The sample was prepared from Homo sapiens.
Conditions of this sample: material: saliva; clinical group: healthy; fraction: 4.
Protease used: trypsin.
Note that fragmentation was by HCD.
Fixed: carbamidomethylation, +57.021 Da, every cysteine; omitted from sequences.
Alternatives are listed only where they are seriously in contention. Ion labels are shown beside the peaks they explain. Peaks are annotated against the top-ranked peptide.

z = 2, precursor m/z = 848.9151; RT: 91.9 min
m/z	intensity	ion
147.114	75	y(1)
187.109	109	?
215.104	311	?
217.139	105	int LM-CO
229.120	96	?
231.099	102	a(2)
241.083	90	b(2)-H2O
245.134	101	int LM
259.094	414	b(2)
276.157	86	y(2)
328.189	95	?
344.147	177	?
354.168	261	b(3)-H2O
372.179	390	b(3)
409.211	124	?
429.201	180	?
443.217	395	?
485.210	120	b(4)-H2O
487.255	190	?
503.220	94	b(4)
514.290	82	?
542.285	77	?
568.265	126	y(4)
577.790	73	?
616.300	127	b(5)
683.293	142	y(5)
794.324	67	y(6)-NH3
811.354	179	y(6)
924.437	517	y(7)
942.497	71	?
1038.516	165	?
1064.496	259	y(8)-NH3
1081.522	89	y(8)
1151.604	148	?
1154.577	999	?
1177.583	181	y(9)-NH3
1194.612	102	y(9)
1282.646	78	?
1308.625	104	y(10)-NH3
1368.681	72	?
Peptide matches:
* EELMLR(+0.98)LQDYEEK (very high, 99%)
Mods: citrullination on R6
Mass error: +7.7 ppm
Cleavages seen: 10 of 12
Species: Homo sapiens
Precursor neutral mass: 1695.816 Da
Residues whose order the peaks leave open: Y10-E11